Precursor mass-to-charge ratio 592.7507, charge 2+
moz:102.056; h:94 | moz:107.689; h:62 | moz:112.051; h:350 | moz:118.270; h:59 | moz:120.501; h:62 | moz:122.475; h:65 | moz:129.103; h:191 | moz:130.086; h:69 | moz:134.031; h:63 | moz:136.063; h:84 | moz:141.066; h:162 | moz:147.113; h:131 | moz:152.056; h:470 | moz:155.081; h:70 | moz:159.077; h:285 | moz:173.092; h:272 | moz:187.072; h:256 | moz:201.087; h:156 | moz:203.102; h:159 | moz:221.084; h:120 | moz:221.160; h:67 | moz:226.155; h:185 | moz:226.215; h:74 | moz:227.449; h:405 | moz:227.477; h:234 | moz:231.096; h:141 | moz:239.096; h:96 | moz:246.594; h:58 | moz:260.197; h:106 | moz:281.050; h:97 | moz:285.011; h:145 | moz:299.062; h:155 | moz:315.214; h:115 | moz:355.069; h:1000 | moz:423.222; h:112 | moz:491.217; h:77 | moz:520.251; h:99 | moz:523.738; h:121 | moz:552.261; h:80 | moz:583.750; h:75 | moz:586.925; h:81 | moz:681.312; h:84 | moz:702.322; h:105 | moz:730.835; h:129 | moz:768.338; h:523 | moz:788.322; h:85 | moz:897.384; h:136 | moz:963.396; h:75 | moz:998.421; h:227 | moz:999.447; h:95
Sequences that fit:
#1 GETESEEFEK: 0.99
Modifications: none
Error: -1.0 ppm
Intensity explained: 28%
Bond coverage: 7 of 9
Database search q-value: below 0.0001
Protein: Caldesmon (CALD1, Q05682)
Species: Homo sapiens
Precursor neutral mass: 1183.487 Da
Residues whose order the peaks leave open: G1-E2, F8-E9
Ions assigned: 102.056 (immonium E), 129.103 (y1-H2O), 130.086 (y1-NH3), 147.113 (y1), 159.077 (a2), 187.072 (b2), 423.222 (y3), 552.261 (y4), 583.750 (prec-H2O²⁺), 681.312 (y5), 768.338 (y6), 897.384 (y7), 998.421 (y8)

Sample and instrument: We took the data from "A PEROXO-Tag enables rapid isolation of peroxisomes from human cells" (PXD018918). Organism: Homo sapiens. Recorded for this sample: strain: HEK293T; material: whole-cell lysate; extract: none (whole-cell digest); pool: Control-PEROXO and HA-PEROXO cells combined, high pH fractionated. Proteolysis was carried out with trypsin. Instrument: Q Exactive HF-X.